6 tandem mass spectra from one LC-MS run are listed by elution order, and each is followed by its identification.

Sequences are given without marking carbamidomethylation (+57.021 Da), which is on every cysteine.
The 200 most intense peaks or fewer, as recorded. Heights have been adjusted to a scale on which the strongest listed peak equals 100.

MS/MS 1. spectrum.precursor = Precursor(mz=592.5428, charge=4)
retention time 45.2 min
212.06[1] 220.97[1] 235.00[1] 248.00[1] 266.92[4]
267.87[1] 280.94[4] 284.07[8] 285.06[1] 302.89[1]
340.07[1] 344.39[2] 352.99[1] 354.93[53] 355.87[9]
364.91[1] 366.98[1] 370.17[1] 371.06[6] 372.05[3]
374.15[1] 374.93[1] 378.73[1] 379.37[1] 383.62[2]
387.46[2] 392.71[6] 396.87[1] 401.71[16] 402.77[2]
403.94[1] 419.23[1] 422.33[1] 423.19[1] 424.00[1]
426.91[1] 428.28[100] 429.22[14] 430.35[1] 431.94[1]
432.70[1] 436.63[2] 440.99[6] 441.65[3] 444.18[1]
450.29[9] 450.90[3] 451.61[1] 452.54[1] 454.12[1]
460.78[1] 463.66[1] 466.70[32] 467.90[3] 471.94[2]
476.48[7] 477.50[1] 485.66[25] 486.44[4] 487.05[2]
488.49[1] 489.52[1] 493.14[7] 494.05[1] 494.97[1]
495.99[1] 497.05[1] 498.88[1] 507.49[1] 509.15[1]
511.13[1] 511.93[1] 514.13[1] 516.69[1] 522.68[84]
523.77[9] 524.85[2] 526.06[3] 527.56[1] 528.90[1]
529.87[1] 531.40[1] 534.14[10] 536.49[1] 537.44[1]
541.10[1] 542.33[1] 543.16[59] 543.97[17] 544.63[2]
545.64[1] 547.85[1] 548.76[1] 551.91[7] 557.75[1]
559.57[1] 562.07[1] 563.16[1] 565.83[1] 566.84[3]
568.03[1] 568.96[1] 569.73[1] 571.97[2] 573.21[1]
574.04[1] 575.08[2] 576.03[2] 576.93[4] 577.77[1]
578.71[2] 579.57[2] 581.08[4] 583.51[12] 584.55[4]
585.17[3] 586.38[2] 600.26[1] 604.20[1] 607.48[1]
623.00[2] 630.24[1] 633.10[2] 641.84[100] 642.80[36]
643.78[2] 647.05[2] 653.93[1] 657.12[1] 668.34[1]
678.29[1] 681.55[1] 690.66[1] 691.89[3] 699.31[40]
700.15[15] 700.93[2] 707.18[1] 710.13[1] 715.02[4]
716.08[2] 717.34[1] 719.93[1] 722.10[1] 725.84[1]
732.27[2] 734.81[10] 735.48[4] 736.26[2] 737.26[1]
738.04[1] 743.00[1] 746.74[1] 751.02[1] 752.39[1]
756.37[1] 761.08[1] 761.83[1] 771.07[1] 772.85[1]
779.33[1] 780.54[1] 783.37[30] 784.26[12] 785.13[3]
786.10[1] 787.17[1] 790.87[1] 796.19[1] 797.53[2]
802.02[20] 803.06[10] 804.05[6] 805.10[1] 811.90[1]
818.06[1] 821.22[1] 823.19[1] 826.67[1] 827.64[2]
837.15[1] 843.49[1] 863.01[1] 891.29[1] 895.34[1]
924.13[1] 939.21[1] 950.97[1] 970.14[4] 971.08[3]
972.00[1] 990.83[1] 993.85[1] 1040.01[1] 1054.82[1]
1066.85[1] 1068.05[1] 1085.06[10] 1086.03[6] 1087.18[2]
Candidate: DGEHEFSPADPVTEVNIKPGTK 99%
Modifications: none
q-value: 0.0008
Residues the ladder does not order: D1-S7, P11-T13, E14-K22
Matched peaks: 428.28 -> y12+++, 522.68 -> y15+++, 543.16 -> b10++, 699.31 -> y13++, 466.70 -> y13+++, 783.37 -> y15++, 485.66 -> b9++, 401.71 -> b7++, 734.81 -> y14++, 450.29 -> b8++, 284.07 -> b3-H2O, 691.89 -> b13++

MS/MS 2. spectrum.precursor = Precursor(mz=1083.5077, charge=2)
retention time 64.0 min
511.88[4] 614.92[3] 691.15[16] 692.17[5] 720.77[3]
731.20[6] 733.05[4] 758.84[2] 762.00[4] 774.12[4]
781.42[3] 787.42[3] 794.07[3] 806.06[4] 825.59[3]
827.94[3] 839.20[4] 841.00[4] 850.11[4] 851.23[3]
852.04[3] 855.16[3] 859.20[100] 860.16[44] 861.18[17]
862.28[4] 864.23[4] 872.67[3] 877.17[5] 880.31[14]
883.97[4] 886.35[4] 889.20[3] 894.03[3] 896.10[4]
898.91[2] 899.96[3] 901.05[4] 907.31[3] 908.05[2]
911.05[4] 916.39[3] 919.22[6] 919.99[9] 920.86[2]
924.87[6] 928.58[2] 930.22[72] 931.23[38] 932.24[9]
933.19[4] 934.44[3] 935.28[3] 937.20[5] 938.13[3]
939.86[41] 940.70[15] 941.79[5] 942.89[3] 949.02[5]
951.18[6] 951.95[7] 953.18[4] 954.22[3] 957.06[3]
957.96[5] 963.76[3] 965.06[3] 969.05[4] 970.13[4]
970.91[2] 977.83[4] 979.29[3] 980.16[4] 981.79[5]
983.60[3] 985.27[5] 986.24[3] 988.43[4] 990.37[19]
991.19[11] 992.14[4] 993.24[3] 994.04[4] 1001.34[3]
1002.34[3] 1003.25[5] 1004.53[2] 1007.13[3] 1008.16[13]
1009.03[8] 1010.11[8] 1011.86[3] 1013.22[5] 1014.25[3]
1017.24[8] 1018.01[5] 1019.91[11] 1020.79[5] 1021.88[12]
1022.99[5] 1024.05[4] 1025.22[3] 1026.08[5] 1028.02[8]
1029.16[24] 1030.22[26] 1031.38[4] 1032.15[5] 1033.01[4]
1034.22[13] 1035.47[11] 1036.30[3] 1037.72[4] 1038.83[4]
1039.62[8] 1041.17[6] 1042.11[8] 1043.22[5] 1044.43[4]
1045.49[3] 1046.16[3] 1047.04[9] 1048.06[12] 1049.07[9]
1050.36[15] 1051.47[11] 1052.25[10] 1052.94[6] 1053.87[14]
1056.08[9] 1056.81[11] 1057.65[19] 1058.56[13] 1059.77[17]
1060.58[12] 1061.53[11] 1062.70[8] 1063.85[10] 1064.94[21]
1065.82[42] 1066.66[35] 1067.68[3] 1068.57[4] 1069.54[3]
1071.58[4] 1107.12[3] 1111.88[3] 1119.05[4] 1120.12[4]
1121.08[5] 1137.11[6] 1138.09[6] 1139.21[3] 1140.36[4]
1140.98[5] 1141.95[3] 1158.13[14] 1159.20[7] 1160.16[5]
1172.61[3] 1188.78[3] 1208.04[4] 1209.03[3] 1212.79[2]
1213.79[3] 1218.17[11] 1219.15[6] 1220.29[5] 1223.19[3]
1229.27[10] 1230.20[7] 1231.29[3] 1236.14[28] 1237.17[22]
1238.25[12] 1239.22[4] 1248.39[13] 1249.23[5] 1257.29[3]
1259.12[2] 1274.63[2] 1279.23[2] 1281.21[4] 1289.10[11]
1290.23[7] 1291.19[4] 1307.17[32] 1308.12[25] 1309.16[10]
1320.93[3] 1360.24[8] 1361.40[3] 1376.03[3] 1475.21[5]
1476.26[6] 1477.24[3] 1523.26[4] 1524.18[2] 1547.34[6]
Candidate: WTPEEYMAEVAPAPSSSSVK 99%
Modifications: none
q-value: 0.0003
Residues the ladder does not order: P3-Y6, P12-A13, P14-K20
Matched peaks: 859.20 -> y9, 930.22 -> y10, 860.16 -> y9 isotope, 939.86 -> y18++, 931.23 -> y10 isotope, 1307.17 -> b11, 1236.14 -> b10, 1308.12 -> b11 isotope, 1029.16 -> y11, 1237.17 -> b10 isotope, 990.37 -> y19++, 691.15 -> y7, 1158.13 -> y12, 1008.16 -> b8, 1289.10 -> b11-H2O, 1218.17 -> b10-H2O, 1229.27 -> y13, 1009.03 -> b8 isotope, 1159.20 -> y12 isotope, 1290.23 -> b11-H2O isotope, 1230.20 -> y13 isotope, 1137.11 -> b9, 1219.15 -> b10-H2O isotope, 692.17 -> y7 isotope, 806.06 -> b6

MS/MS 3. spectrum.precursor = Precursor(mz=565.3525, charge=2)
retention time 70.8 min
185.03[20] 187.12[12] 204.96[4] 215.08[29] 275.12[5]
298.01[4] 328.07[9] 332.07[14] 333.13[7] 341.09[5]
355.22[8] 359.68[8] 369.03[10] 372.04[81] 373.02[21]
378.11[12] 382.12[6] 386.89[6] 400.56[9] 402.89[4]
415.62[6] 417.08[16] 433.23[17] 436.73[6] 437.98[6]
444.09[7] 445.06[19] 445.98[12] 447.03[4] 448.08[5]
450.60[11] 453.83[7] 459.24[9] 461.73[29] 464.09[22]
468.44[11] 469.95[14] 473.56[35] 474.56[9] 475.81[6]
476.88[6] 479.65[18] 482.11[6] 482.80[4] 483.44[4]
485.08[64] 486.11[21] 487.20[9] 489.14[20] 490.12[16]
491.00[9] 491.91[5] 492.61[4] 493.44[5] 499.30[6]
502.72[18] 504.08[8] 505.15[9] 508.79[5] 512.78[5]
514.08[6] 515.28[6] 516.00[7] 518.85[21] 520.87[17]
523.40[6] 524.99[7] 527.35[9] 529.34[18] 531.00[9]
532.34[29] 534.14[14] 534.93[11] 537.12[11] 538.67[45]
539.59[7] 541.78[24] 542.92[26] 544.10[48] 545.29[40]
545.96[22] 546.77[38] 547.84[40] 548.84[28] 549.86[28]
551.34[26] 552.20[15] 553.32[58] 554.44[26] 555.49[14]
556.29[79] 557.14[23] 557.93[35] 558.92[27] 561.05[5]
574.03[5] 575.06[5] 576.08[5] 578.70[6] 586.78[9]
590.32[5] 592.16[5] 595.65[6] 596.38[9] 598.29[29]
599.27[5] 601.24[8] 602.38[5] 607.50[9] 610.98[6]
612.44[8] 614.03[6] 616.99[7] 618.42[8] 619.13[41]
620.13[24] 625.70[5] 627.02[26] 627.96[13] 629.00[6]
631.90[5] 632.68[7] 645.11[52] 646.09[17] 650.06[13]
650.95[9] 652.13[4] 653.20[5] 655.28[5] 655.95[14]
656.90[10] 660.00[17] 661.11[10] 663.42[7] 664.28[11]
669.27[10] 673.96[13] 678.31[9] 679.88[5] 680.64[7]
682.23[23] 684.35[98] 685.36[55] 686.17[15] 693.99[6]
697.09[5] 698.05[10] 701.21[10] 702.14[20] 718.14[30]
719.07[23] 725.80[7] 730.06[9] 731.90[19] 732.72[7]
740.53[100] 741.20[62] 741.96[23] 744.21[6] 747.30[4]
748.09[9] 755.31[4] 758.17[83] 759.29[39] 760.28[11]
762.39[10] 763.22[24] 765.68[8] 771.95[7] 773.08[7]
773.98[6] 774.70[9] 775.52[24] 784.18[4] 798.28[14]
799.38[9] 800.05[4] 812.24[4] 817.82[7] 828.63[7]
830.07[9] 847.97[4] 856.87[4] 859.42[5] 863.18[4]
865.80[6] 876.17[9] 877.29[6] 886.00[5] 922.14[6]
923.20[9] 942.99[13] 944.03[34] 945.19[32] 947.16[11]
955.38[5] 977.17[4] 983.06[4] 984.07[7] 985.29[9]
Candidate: ALFLSLLPQK 99%
Modifications: none
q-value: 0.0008
Residues the ladder does not order: A1-L2, Q9-K10
Matched peaks: 758.17 -> b7, 372.04 -> y3, 556.29 -> precursor-H2O++, 485.08 -> y4, 645.11 -> b6, 759.29 -> b7 isotope, 473.56 -> y8++, 598.29 -> y5, 486.11 -> y4 isotope, 373.02 -> y3 isotope, 185.03 -> b2, 445.06 -> b4, 646.09 -> b6 isotope, 417.08 -> a4, 798.28 -> y7, 332.07 -> b3, 799.38 -> y7 isotope, 514.08 -> b5-H2O, 599.27 -> y5 isotope, 275.12 -> y2

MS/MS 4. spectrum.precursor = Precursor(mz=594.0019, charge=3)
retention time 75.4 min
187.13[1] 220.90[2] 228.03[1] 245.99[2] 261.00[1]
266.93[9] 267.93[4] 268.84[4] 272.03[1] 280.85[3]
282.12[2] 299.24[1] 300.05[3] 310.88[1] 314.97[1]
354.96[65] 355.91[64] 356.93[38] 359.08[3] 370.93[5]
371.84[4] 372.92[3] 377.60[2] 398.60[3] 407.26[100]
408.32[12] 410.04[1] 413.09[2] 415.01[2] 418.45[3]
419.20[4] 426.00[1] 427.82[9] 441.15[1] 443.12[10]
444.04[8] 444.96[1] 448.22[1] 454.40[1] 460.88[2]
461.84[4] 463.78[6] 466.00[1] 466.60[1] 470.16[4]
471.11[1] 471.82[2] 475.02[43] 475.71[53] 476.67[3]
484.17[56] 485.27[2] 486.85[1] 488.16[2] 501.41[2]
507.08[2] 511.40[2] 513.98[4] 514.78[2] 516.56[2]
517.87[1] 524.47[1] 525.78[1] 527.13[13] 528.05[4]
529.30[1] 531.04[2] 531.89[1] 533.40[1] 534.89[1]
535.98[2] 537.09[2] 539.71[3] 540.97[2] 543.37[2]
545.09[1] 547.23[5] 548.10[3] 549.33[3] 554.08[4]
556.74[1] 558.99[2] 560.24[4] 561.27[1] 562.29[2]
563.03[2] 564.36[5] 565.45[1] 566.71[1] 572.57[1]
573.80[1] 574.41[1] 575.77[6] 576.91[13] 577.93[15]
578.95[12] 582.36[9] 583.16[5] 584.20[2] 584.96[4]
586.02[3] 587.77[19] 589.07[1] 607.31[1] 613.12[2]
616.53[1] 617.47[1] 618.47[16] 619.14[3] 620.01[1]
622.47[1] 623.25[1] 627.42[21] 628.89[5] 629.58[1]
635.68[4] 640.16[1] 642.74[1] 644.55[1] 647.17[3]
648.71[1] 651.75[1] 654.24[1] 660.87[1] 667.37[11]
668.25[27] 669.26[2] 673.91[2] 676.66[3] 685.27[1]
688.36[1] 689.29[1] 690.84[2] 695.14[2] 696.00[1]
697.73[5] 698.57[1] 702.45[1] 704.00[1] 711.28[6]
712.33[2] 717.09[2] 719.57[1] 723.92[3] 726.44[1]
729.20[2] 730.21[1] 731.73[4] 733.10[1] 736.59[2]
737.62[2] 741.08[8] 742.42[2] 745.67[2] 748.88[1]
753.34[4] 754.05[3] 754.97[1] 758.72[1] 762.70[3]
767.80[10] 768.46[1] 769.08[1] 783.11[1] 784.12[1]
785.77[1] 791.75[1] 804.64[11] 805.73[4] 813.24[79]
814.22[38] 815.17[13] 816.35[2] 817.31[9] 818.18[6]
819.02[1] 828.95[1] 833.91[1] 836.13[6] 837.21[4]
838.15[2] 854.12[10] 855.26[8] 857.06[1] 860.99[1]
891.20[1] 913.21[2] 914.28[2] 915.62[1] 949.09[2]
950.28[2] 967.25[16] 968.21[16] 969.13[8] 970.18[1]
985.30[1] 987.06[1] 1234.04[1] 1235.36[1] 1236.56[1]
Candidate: LWQVPETLPEEVLVK 99%
Modifications: none
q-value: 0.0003
Residues the ladder does not order: L1-W2, P5-E6, P9-V12
Matched peaks: 407.26 -> y7++, 813.24 -> y7, 484.17 -> b8++, 475.02 -> b8-H2O++, 814.22 -> y7 isotope, 668.25 -> y12-NH3++ or y12-H2O++, 627.42 -> y11++, 587.77 -> precursor-H2O+++, 967.25 -> b8, 527.13 -> b4, 767.80 -> b13++, 854.12 -> b7, 427.82 -> b7++ or b3, 817.31 -> b14++, 463.78 -> y8++, 528.05 -> b4 isotope, 753.34 -> b6, 676.66 -> y12++, 300.05 -> b2, 359.08 -> y3, 245.99 -> y2

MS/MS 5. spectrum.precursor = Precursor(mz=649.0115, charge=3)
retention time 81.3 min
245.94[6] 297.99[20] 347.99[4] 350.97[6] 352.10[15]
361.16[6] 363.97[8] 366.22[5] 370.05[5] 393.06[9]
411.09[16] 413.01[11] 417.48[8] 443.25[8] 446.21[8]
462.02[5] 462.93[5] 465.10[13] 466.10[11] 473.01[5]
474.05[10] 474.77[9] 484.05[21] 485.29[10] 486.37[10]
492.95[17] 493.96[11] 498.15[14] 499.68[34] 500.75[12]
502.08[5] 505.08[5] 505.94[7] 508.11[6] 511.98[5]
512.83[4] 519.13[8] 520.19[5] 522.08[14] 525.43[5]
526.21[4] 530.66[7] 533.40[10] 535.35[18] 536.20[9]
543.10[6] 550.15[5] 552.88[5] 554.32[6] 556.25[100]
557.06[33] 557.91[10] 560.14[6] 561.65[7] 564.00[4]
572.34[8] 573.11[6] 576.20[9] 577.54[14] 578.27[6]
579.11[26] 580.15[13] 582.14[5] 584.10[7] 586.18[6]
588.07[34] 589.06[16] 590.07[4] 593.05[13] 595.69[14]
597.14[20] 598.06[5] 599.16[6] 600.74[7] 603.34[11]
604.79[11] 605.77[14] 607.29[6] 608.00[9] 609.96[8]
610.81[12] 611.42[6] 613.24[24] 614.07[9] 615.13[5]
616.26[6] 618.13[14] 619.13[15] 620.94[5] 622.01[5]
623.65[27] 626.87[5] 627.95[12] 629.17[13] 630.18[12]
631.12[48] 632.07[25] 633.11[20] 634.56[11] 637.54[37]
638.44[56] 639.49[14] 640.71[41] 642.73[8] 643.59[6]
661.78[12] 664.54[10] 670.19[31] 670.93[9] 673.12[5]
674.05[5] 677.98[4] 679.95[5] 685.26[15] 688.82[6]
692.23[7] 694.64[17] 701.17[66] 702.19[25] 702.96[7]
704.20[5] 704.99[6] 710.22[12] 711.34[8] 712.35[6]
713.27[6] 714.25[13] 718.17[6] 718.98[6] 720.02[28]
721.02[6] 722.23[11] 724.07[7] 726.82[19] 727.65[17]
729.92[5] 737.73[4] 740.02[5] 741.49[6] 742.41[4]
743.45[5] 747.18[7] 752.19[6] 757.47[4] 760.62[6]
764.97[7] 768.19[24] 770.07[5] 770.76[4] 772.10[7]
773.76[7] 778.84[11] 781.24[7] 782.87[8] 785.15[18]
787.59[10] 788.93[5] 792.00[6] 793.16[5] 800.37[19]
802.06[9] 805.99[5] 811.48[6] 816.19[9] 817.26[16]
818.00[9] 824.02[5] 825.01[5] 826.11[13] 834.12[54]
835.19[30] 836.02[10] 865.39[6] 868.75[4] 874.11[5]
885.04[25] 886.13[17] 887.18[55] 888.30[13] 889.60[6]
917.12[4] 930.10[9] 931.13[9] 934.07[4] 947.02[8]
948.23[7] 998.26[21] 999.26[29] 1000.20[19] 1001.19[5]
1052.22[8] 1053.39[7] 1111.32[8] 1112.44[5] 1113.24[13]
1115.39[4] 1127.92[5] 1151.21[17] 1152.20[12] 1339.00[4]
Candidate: VPGFGVITNIINGGIECGK 90%
Modifications: only the fixed ones
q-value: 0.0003
Residues the ladder does not order: V1-V6, N9-I10, G13-I15, C17-K19
Matched peaks: 556.25 -> b11++, 638.44 -> y12++, 834.12 -> y8, 499.68 -> b10++, 588.07 -> y11++, 670.19 -> b7 or b14++, 835.19 -> y8 isotope, 720.02 -> y7, 613.24 -> b12++, 998.26 -> b10, 726.82 -> b15++, 492.95 -> y4, 694.64 -> y13++, 474.05 -> y9++, 1111.32 -> b11, 363.97 -> y3, 721.02 -> y7 isotope, 1112.44 -> b11 isotope

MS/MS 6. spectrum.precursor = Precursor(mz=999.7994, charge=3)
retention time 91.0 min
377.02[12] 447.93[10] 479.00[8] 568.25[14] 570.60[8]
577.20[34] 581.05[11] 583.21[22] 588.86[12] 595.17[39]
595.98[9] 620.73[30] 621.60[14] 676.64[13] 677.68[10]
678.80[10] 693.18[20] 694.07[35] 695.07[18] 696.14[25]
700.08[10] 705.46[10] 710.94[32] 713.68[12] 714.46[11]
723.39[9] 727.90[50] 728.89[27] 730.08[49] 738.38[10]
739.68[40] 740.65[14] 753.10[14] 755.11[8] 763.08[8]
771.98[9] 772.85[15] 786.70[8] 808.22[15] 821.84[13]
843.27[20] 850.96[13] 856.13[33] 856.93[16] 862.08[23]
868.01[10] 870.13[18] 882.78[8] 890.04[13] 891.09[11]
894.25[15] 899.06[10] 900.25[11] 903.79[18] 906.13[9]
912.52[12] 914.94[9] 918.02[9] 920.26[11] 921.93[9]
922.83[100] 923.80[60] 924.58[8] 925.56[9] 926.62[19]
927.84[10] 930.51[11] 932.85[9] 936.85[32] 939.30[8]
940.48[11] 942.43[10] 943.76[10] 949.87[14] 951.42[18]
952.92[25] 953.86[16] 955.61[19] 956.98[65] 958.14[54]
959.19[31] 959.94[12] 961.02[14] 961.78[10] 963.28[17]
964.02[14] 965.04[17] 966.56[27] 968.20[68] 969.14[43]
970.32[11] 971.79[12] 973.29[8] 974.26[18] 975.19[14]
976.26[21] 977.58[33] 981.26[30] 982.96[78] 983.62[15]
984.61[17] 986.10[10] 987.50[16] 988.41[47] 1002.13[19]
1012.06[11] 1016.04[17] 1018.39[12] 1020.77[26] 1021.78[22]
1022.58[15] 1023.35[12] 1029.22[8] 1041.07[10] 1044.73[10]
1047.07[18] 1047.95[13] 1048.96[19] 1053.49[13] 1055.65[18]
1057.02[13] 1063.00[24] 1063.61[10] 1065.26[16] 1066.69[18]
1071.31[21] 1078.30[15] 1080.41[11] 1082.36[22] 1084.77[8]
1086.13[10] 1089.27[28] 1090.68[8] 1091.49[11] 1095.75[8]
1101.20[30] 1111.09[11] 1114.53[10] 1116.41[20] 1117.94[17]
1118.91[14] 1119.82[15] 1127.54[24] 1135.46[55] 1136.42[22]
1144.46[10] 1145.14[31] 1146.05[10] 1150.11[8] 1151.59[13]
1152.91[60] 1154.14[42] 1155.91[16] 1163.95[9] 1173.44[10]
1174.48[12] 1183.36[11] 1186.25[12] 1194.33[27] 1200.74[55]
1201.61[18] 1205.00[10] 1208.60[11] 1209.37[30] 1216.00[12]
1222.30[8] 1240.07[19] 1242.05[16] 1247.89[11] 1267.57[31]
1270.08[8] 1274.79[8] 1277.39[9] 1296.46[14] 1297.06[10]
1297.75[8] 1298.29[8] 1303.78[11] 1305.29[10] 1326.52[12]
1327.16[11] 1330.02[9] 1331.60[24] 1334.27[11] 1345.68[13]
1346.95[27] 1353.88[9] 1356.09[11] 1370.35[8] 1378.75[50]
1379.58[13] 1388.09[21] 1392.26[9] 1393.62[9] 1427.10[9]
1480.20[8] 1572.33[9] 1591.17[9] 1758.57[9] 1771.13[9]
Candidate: VSNSPLISAVMTELEADSPVTQCDYDR 90%
Modifications: only the fixed ones
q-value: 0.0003
Residues the ladder does not order: V1-S4, P5-L6, I7-V10, E13-E15, D17-S18, P19-V20, C23-R27
Matched peaks: 922.83 -> b18++, 968.20 -> b10, 956.98 -> y7, 1135.46 -> b22++, 1200.74 -> y21++, 727.90 -> y5, 969.14 -> b10 isotope, 694.07 -> b7-NH3, 577.20 -> y9++, 856.13 -> y6, 710.94 -> b7 or y5-NH3, 728.89 -> y5 isotope, 1020.77 -> b20++, 1071.31 -> b21++ or a11, 695.07 -> b7-NH3 isotope, 856.93 -> y6 isotope, 949.87 -> y16++, 821.84 -> b16++, 1305.29 -> y23++, 899.06 -> y15++, 939.30 -> y7-H2O, 786.70 -> b15++

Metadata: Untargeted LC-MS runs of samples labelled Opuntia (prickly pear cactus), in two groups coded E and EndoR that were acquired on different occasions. Digested with trypsin. Spectra were acquired by CID fragmentation. Fragment tolerance: 0.5 m/z.